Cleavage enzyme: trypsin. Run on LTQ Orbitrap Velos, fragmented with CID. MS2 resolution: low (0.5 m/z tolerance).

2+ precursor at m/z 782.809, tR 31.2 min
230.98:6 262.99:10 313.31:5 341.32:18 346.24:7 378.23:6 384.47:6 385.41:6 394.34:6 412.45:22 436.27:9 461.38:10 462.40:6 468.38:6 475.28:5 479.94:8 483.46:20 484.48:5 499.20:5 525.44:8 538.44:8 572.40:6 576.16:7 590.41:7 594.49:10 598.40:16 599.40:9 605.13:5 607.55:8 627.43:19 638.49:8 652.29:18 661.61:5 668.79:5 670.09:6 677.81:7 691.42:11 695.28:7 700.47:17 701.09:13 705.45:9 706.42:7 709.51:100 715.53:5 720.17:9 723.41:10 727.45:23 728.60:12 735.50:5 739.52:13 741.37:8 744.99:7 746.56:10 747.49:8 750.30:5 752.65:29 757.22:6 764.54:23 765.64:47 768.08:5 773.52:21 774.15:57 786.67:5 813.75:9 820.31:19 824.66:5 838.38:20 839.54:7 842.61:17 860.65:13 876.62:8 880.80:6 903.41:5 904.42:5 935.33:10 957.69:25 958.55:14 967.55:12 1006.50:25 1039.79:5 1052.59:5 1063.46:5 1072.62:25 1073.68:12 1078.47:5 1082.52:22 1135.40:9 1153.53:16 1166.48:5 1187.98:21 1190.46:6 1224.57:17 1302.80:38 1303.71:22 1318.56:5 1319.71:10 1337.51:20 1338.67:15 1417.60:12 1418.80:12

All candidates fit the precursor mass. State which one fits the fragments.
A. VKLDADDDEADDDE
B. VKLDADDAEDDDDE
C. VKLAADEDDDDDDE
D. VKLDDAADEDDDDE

VKLAADEDDDDDDE, listed as C. How many b and y ions does each candidate match? 13 for A, 13 for B, 22 for C and 12 for D.

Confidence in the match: 99%
Ion assignments:
mz,ion
709.51,b7-H2O or b13++
774.15,p-H2O++
1302.80,b12
1072.62,b10
957.69,b9
727.45,b7
412.45,b4
1303.71,b12 13C
1082.52,y9
1337.51,y12
483.46,b5
838.38,y7
820.31,y7-H2O
341.32,b3
842.61,b8
1224.57,y11
598.40,b6
1153.53,y10
1338.67,y12 13C
958.55,b9 13C
1073.68,b10 13C
967.55,y8
1417.60,b13
1418.80,b13 13C
728.60,b7 13C
723.41,y6
262.99,y2
1135.40,y10-H2O
839.54,y7 13C
590.41,y5-H2O
394.34,b4-H2O
384.47,a4
378.23,y3
484.48,b5 13C
824.66,b8-H2O
475.28,y4-H2O
313.31,a3